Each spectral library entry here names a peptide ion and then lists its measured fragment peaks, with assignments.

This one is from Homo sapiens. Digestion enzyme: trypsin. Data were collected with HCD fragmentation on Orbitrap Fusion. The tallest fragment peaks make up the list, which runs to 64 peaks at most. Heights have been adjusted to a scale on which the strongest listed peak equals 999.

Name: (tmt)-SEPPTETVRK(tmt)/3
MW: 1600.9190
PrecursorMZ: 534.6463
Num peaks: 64
110.071 101
136.076 109
173.128 46
173.149 56
175.119 65
175.156 62
186.153 44
188.160 77
229.167 57
230.170 999 tag ion
272.152 53
273.212 81
289.207 59 a(1)
301.207 85
317.202 141 b(1)
330.270 56
366.750 127 y(4)(2+)
376.275 346 y(1)
418.250 128 a(2)
446.245 553 b(2)
464.270 44
477.323 55
501.820 148
502.323 151
503.269 266
515.350 152 y(2)-NH3
516.334 47
519.971 52
520.305 74
528.643 45 prec-H2O(3+)
530.321 84 y(7)(2+)
543.297 149 b(3)
556.835 73
570.334 118 y(8)-NH3(2+)
578.847 524 y(8)(2+)
601.313 61
613.831 47 b(9)(2+)
614.419 97 y(3)-NH3
622.837 250
686.885 71
693.376 45
714.899 57
715.466 73 y(4)-NH3
722.905 256
723.405 378
723.907 553
741.397 63 b(5)
768.444 61
799.429 43
839.482 59
870.439 66 b(6)
910.455 48
910.517 69
911.520 196
913.528 239
999.564 51
1000.564 68
1001.570 101
1042.609 46 y(7)-NH3
1059.635 88 y(7)
1156.688 73 y(8)
1287.682 89
1289.670 57
1291.693 97
Confidence in the match: 99%